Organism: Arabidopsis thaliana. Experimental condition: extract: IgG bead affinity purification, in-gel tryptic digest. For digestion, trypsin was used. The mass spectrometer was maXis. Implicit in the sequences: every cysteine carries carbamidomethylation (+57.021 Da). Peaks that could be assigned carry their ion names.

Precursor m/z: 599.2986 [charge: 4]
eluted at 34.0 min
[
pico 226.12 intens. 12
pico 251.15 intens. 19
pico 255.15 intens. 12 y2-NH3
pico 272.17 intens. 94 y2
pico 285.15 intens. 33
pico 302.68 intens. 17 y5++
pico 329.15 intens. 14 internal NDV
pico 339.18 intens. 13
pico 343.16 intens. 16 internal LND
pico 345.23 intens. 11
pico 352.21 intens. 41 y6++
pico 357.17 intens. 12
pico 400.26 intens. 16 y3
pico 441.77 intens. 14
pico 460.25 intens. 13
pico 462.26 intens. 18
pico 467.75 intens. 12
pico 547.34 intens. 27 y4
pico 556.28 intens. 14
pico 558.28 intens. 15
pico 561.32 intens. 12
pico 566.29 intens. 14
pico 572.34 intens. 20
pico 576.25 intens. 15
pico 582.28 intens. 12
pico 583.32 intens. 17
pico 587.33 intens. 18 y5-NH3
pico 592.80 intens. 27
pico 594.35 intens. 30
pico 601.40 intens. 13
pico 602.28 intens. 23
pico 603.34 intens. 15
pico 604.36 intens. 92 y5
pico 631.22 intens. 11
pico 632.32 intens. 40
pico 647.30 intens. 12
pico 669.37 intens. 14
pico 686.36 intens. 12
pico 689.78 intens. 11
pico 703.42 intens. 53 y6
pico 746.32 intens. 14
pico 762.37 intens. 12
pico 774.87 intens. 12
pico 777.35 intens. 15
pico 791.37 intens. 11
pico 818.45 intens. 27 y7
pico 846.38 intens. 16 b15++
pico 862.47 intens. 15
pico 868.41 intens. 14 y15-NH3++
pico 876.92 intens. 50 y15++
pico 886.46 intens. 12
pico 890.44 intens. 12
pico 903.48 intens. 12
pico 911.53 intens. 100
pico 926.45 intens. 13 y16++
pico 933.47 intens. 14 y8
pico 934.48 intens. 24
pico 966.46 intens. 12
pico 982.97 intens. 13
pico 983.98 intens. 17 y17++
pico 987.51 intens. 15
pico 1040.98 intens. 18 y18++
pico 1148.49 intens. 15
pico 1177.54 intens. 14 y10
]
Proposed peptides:
1) SILNDVARPHNEDDDVGFKPR	99%
Modifications: none
Elemental formula: C102H160N32O35
Precursor mass error: -3.0 ppm
Share of listed intensity explained: 43%
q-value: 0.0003